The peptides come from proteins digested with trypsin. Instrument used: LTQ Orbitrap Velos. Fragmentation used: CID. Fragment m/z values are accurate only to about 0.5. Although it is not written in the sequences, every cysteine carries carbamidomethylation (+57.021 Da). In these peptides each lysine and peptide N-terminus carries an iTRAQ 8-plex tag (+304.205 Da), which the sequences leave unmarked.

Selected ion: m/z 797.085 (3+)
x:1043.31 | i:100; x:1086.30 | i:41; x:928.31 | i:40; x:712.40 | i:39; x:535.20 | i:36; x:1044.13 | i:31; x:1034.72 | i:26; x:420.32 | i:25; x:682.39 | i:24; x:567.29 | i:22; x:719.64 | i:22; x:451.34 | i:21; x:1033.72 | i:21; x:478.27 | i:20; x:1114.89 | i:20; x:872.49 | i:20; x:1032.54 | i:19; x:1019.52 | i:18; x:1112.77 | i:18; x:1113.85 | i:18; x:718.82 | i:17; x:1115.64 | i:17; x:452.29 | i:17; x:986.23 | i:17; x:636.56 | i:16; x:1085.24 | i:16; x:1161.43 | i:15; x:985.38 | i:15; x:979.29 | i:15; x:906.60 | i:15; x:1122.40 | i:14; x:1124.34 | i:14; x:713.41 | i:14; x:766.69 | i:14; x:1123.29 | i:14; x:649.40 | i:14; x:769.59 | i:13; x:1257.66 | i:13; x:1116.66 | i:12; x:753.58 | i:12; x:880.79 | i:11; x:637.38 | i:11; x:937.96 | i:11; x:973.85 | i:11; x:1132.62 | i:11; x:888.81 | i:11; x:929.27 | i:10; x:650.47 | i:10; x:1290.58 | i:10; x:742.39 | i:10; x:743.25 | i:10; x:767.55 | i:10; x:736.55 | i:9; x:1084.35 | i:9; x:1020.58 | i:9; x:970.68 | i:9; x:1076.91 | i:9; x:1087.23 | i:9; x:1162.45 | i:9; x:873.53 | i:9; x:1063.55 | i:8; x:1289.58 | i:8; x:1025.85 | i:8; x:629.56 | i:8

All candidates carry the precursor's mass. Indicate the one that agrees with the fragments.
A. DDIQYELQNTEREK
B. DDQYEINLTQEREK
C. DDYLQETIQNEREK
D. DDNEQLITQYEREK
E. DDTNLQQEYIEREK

Select D (DDNEQLITQYEREK). Matching the b and y ions to the spectrum gives 6 for A, 6 for B, 7 for C, 13 for D and 7 for E.

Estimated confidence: 99%
Fragment annotation: y1 +K at 451.34 | y3 +RE at 736.55 | y7 at 1257.66 | y7++ at 629.56 | y9++ +LI at 742.39 | y12++ +NEQ at 928.31 | b1 +D at 420.32 | b2 +D at 535.20 | b3 +N at 649.40 | b5 +EQ at 906.60 | b6 +L at 1019.52 | b7 +I at 1132.62 | b6 isotope at 1020.58